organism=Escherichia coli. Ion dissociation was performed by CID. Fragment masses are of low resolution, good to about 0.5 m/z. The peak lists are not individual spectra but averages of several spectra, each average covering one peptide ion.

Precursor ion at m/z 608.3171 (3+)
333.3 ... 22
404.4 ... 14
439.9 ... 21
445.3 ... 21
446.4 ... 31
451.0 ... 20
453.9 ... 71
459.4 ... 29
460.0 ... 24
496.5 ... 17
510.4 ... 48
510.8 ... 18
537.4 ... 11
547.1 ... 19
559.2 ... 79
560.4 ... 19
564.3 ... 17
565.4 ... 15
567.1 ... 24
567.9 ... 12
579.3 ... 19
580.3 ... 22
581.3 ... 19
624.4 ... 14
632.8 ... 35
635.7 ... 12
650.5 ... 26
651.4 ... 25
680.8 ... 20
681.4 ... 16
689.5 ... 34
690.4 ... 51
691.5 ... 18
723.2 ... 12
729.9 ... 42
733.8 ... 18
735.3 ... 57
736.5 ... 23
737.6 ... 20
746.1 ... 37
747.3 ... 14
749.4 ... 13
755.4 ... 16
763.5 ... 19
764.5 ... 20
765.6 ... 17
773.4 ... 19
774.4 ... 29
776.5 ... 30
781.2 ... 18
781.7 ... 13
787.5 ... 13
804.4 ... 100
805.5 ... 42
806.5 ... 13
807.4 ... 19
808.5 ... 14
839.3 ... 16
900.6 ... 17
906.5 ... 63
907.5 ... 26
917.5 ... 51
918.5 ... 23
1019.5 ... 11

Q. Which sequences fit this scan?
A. ITHPDQDVLNMLLADK (near certain)

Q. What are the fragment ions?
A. 333.3: y3, 404.4: b7^2, 446.4: y4, 453.9: b8^2, 459.4: y8^2, 510.4: b9^2, 559.2: y5, 564.3: b5, 632.8: b11^2, 689.5: b12^2, 690.4: y6, 691.5: y6+i, 746.1: b13^2, 781.7: b14^2, 804.4: y7, 805.5: y7+i, 807.4: b7, 906.5: b8, 907.5: b8+i, 917.5: y8, 918.5: y8+i, 1019.5: b9